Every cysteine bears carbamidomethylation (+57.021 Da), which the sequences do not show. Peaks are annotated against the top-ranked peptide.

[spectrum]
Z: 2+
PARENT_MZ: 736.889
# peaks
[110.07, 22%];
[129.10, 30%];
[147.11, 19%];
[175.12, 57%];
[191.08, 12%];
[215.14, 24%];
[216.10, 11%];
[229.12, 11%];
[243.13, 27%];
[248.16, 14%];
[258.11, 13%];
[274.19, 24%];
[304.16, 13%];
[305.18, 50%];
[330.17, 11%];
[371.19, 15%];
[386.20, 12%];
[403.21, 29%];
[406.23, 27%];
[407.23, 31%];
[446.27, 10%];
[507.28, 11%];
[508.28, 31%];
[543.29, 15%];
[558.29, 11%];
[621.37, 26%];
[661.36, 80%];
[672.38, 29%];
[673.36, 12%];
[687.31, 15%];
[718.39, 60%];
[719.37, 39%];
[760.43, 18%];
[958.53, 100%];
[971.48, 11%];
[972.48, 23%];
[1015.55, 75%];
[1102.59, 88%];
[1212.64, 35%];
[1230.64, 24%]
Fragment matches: y1 = 175.12; a2 = 215.14; int. QS = 216.10; b2 = 243.13; int. EQ = 258.11; b3 = 371.19; y4 = 446.27; y10^2+ = 508.28; y11-NH3^2+ = 543.29; y6 = 661.36; y7 = 760.43; y9 = 958.53; y10 = 1015.55; y11 = 1102.59; y12-H2O = 1212.64; y12 = 1230.64
Best hit: LEQSGPTVSQTVAR
Reliability: secure, 99%
Other contenders: none in contention
Mods: none
Monoisotopic mass: 1471.7631 Da
Explained intensity: 54%
Cleavages seen: 8 of 13
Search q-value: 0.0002

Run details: The sample was prepared from Streptomyces rimosus subsp. rimosus. Experimental condition: material: cells. Protease used: trypsin. The instrument used was Q Exactive HF. Note that fragments of known charge are reported as if singly charged.